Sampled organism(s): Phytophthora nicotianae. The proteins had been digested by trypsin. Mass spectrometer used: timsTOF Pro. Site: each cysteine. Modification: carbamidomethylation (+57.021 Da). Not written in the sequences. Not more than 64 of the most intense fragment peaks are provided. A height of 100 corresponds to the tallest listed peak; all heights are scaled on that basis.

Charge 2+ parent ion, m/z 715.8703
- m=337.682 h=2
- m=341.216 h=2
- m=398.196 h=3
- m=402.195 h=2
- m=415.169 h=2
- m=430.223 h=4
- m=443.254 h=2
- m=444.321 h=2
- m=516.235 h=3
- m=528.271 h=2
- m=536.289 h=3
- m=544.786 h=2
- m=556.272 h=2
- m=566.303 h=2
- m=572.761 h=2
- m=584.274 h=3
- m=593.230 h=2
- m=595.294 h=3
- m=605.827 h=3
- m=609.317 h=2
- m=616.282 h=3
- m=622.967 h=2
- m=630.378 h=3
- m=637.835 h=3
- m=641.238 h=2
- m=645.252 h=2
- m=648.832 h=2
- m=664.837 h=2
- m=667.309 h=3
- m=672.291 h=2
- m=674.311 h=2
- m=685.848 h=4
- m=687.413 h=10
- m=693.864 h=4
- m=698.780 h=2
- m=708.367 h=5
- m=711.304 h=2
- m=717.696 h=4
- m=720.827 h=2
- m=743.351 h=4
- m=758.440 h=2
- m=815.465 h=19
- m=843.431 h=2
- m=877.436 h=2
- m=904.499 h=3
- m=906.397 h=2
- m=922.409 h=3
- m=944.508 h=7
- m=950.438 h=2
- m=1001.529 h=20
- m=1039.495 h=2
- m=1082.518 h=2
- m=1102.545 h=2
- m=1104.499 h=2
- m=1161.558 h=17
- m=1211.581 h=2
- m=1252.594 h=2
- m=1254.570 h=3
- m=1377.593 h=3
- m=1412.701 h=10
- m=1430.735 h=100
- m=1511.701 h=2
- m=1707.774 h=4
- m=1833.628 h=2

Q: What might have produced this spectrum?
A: VGLCGEGAGADLAIK [99%]

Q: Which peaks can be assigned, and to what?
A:
p+ 1430.735
y11+ 1001.529
y9+ 815.465
y12+ 1161.558
y7+ 687.413
y10+ 944.508
y6+ 630.378
b6+ 616.282
y13++ 637.835
y4+ 444.321
y12-NH3++ 572.761
y8+ 758.440

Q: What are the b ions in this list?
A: b6.

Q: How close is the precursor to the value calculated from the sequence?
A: Error +1.8 ppm vs. calculated m/z 715.8690.